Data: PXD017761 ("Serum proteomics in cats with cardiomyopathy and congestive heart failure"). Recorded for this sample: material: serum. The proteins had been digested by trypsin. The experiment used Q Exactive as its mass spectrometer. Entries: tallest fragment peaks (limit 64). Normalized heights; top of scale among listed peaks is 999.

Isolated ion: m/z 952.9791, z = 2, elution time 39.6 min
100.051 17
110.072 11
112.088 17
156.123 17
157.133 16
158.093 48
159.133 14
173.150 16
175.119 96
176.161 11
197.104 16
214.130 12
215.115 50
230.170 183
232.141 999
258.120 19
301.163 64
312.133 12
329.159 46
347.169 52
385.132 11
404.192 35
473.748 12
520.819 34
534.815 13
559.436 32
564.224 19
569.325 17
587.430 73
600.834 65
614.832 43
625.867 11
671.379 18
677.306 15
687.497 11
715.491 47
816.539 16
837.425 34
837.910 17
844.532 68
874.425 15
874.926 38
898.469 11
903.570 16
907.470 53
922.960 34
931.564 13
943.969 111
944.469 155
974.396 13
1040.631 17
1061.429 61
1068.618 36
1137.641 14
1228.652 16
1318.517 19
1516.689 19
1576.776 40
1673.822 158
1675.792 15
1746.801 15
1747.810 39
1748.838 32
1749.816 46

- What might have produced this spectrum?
    [TMT6plex]-K[TMT6plex]QESHC[Carbamidomethyl]IC[Carbamidomethyl]GN[Deamidated]GR: 99%

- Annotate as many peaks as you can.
  y1 (175.12), y2 (232.14), y3 (347.17), y4 (404.19), y5 (564.22), y6 (677.31), y8 (974.40), y9 (1061.43), y11 (1318.52), b1 (587.43), b2 (715.49), b3 (844.53), b4 (931.56), b5 (1068.62), b6 (1228.65), b6++ (614.83), b7++ (671.38), b10 (1673.82), b10++ (837.43), y1-NH3 (158.09), y2-H2O (214.13), y2-NH3 (215.12), y3-H2O (329.16), a1 (559.44), a2 (687.50), a3 (816.54), a4 (903.57), a5 (1040.63), precursor-H2O++ (943.97), precursor-NH3++ (944.47), internal-SHC[Carbamidomethyl] (385.13), immonium H (110.07), immonium R-NH3 (112.09), tag ion (230.17)

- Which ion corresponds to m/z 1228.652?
  m/z 1228.652: b6, the first 6 residues (KQESHC), charge 1+.

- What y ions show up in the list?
  y1, y2, y3, y4, y5, y6, y8, y9 and y11.

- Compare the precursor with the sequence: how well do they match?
  The error is +2.0 ppm relative to the theoretical m/z of 952.9772.